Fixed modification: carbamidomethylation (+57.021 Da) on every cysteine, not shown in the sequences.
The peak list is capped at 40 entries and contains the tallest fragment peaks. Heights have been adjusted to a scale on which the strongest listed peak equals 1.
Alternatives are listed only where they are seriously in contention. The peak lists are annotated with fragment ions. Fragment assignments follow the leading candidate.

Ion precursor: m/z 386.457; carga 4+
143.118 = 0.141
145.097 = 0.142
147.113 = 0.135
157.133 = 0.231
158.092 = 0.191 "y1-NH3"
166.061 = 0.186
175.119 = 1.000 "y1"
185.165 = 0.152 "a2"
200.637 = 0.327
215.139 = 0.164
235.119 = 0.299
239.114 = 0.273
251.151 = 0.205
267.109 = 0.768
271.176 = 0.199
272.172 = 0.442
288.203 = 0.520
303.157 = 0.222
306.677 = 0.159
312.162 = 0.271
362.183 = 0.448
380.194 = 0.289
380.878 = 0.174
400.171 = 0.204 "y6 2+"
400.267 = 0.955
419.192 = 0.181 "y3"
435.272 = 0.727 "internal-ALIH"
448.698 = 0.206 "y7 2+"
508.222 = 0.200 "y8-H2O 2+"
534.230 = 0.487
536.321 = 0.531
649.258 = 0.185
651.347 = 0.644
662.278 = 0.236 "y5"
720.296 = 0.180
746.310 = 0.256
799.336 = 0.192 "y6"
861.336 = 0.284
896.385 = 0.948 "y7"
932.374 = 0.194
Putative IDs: {"LVALIHPHQDEDR": "uncertain", "IVALIHPHQDEDR": "uncertain"}
I/L variants: identical fragment masses.
Neutral mass: 1541.799 Da

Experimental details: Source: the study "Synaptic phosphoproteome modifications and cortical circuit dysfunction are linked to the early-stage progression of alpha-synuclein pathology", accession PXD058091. The sample under study is from Mus musculus. The proteins underwent trypsin digestion. Instrument: Orbitrap Fusion Lumos; fragmentation: HCD.